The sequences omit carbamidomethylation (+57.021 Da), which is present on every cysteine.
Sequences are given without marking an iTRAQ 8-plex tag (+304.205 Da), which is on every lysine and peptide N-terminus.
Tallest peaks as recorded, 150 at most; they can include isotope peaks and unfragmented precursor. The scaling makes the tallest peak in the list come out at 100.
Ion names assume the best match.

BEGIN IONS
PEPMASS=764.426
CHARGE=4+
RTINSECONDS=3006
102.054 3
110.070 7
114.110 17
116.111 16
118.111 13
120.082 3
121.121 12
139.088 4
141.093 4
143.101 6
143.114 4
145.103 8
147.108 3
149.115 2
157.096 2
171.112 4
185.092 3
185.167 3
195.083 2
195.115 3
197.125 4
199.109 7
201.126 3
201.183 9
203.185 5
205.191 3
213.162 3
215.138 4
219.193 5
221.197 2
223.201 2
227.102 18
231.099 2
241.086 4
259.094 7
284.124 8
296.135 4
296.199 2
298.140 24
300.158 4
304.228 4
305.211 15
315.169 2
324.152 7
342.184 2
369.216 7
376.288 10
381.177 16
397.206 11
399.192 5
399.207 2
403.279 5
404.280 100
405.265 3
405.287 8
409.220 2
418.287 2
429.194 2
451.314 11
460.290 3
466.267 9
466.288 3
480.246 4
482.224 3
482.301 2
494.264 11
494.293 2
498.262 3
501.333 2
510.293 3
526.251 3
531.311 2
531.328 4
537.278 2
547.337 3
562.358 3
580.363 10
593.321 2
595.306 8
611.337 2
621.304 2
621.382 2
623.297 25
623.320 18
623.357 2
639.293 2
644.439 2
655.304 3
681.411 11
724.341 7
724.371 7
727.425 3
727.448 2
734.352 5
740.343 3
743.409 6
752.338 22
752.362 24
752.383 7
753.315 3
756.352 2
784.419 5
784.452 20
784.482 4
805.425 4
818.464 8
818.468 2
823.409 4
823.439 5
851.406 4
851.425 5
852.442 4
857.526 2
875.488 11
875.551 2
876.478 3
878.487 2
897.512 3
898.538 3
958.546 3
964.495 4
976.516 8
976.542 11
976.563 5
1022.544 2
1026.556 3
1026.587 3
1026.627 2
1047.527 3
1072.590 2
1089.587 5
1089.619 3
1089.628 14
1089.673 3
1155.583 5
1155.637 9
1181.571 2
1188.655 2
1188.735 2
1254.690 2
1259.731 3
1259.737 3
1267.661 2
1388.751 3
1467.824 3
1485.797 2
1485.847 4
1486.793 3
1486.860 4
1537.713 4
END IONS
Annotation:
imm. E	102.054
imm. H	110.070
tag reporter	114.110
tag reporter	116.111
tag reporter	118.111
tag reporter	121.121
int(PEG)	284.124
int(TGH)	296.135
int(PEA)	298.140
int(EGL)	300.158
intact tag	305.211
a1	376.288
int(PPEG)	381.177
int(PEGL)	397.206
b1	404.280
b1 13C	405.287
int(LTGH)	409.220
y1	451.314
int(PPEGL)	494.264
b2	501.333
int(PEAVL)	510.293
int(PEGLE)	526.251
y2-18	562.358
y2	580.363
int(PEAVLT)	611.337
y3	681.411
b4	727.425
y11^2	743.409
b5	784.452
y4	818.464
y5	875.488
y6	976.542
b7	1026.587
y7-17	1072.590
y7	1089.619
b8	1155.637
b9	1254.690
y9	1259.731
y10	1388.751
y11-18	1467.824
y11	1485.847
y11 13C	1486.860
Suggested sequence: VPPEGLEEVLTTPEAVLTGHTEK
Probability: 0.99
Theoretical neutral mass: 3053.6746 Da
Bond coverage: 17 of 22
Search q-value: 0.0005
Organism: Felis catus
Order not shown by the fragments: P3-E4, L6-E7, L10-T12, A15-V16

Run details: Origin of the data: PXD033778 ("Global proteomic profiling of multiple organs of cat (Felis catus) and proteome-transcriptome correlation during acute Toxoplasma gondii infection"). Species sampled: Felis catus. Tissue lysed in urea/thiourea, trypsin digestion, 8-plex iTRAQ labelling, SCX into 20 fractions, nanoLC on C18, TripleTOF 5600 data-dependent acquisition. The sample: time: 7 days post-infection. Protease used: trypsin. Spectrometer: TripleTOF 5600.